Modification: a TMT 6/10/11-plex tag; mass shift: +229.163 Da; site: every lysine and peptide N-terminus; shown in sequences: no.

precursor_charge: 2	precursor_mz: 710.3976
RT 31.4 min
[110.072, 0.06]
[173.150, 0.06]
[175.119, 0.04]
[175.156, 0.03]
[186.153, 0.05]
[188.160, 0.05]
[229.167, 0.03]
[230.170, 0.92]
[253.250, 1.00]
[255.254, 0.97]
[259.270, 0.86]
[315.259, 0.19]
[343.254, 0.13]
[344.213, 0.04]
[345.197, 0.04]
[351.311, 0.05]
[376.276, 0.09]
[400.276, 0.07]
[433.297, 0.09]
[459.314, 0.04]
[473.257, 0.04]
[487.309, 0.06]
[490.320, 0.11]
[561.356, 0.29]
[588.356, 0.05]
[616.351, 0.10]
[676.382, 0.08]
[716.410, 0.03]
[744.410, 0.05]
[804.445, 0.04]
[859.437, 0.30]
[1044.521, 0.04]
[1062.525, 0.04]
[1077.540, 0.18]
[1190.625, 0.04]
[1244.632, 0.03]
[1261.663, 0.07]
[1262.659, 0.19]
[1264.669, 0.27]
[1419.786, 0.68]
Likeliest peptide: IGSEQDAGGK
Estimated confidence: firm, 99%
PTMs: only the fixed ones; Elemental formula: C54[13C]8H104N14[15N]2O21; Precursor error: +2.5 ppm; Protein match: Co-chaperone protein p23 (KIW84_030986, A0A9D4XR91); Residues: 227-236
Assignments:
m/z 230.170: whole tag
m/z 315.259: a1+
m/z 343.254: b1+
m/z 376.276: y1+
m/z 400.276: b2+
m/z 433.297: y2+
m/z 459.314: a3+
m/z 487.309: b3+
m/z 490.320: y3+
m/z 561.356: y4+
m/z 588.356: a4+
m/z 616.351: b4+
m/z 676.382: y5+
m/z 716.410: a5+
m/z 744.410: b5+
m/z 804.445: y6+
m/z 859.437: b6+
m/z 1044.521: b9+
m/z 1077.540: y9+
m/z 1419.786: p+

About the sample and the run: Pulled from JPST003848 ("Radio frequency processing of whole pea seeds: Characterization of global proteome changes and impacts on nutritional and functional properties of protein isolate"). Sample: Lathyrus oleraceus subsp. oleraceus. Experimental condition: material: seed protein isolate. Digestion was done with trypsin. The spectra were recorded on Q Exactive.